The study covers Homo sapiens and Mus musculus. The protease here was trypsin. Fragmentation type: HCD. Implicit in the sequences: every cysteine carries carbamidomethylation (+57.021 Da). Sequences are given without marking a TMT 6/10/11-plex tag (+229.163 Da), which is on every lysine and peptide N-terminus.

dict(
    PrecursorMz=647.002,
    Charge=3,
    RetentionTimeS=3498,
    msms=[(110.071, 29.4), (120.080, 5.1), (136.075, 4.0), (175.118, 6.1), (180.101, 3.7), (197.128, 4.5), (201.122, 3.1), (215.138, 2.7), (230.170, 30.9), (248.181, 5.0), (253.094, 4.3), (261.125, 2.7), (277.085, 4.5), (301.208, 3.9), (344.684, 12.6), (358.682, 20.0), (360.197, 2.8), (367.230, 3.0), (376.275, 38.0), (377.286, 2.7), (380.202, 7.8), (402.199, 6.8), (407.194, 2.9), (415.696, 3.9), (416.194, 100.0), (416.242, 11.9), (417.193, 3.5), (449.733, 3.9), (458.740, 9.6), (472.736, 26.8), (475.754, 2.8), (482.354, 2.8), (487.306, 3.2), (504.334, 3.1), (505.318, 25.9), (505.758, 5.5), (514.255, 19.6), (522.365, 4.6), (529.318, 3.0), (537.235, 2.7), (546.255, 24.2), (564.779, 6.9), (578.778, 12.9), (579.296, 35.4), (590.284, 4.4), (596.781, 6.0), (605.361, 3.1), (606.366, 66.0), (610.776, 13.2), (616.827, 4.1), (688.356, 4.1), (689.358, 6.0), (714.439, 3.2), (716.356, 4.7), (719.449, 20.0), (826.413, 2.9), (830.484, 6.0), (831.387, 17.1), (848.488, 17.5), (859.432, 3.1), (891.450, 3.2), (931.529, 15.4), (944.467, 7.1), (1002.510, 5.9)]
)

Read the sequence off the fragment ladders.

The precursor, m/z 647.002 with charge state 3+, has neutral mass 1937.984 Da.

y ladder, starting at 19.018 for water plus a proton, read from the C-terminus:
y1 376.275: +357.257 = K(+229.16)
y2 505.318: +129.043 = E
y3 606.366: +101.048 = T
y4 719.449: +113.083 = L/I
y5 848.488: +129.039 = E
Between the last y ion and the whole peptide (MH+): 1090.50 = residues left unassigned

Stepping through the b ions from the N-terminus, beginning from a proton (1.007):
b1 301.208: +300.201 = A with the terminal +229.16
b3 579.296: +278.088 = a gap, perhaps D + Y, or M + M(+15.99)
b4 716.356: +137.060 = H
b5 831.387: +115.031 = D
b6 944.467: +113.080 = L/I

Across the two ladders, b 944.467 to the complement of y 848.488: 147.04 = M(+15.99)

What the steps support is A[gap 278.088]HDLM[Oxidation]ELTEK; they leave the rest open. Any L could be I.

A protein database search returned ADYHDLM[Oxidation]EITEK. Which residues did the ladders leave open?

DY weighs 278.090, for the gap of 278.088.
The peptide's calculated mass is 1937.981 Da.

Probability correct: 0.99
Fragment ions: b5²⁺ (416.194) | y3 (606.366) | y1 (376.275) | b3 (579.296) | cleaved tag (230.170) | Imm-H (110.071) | b6²⁺ (472.736) | y2 (505.318) | b7²⁺ (546.255) | y4 (719.449) | b4²⁺ (358.682) | y5 (848.488) | b5 (831.387) | y6-CH4SO (931.529) | b8²⁺ (610.776) | b6 (944.467) | y5-H2O (830.484) | b4 (716.356) | internal-IT-H2O (197.128) | internal-M[Oxidation]E (277.085) | internal-HD (253.094) | a4 (688.356) | Imm-Y (136.075) | b1 (301.208) | y2-H2O (487.306) | b5-H2O²⁺ (407.194) | internal-LM[Oxidation] (261.125) | internal-IT (215.138)